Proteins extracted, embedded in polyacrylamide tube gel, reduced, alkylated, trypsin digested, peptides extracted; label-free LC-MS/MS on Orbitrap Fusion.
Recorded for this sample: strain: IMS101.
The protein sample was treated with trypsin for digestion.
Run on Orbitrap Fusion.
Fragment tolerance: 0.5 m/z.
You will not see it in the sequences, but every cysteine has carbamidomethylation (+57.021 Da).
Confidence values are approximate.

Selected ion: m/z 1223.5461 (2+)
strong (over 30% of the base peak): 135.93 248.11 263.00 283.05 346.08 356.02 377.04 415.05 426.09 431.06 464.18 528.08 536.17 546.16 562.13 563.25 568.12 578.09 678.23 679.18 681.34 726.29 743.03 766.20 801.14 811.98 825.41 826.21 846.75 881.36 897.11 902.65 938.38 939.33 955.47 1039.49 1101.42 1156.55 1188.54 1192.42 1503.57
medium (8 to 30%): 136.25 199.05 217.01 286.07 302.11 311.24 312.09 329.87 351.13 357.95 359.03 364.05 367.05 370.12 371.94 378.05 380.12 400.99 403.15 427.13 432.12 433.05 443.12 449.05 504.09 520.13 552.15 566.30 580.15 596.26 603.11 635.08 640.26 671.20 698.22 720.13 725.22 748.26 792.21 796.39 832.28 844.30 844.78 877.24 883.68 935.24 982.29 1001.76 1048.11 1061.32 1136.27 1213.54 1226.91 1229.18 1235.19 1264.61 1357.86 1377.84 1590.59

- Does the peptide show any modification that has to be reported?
  No modification to report.

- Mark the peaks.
  - 248.11: y2
- 377.04: y3
- 464.18: y4
- 563.25: y5
- 678.23: y6
- 825.41: y7
- 938.38: y8
- 1101.42: y9
- 1188.54: y10
- 1503.57: y13
- 1590.59: y14
- 426.09: b3
- 725.22: b6-H2O
- 982.29: b9-H2O
- 283.05: a2
- 826.21: y7 13C

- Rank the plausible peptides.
  YFDTSELSGEESYLFDVSETK (0.99)

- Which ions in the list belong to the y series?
  y2, y3, y4, y5, y6, y7, y8, y9, y10, y13 and y14.

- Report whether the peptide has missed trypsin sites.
  None.

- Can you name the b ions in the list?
  b3.